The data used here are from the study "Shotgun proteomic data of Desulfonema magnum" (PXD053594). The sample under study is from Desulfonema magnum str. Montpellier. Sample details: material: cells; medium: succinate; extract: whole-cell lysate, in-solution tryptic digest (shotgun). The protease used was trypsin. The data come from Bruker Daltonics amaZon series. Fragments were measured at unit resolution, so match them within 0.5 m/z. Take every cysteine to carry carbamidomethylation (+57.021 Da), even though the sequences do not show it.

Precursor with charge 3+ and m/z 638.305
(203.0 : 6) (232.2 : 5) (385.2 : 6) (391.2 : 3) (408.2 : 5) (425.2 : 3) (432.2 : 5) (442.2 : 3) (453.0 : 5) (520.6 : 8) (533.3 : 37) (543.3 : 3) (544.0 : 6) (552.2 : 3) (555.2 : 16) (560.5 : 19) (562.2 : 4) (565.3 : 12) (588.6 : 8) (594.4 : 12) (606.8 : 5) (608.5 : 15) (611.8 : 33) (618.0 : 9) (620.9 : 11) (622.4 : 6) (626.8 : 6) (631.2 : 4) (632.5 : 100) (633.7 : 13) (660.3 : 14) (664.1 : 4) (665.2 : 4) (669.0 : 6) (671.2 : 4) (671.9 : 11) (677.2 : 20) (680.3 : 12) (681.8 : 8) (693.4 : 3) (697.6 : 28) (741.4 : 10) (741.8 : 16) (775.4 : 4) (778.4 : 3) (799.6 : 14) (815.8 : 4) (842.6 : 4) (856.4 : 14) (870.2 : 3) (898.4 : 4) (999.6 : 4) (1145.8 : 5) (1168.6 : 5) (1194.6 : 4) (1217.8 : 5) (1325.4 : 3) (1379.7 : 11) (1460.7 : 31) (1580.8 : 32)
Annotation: 232.2 y2; 432.2 y4; 560.5 y5; 697.6 y6; 611.8 y11++; 1460.7 y13; 799.6 y14++; 533.3 y14+++; 856.4 y15++; 203.0 b2; 778.4 b7; 677.2 b12++; 741.8 b13++; 1580.8 b14; 870.2 b16++; 543.3 y5-NH3; 680.3 y12++ or y6-NH3; 632.5 parent-H2O+++
Putative IDs:
  MALHTHSYGFAHQVTGR (0.99)
Modifications: none | Matched intensity: 58% | Bond coverage: 11 of 16 | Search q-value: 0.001 | Source protein: AMP-binding enzyme (dnm_063620, A0A975BRD5) | Protein's organism: Desulfonema magnum | Precursor neutral mass: 1911.893 Da | Residues whose order the peaks leave open: M1-A2, T5-H6, Y8-A11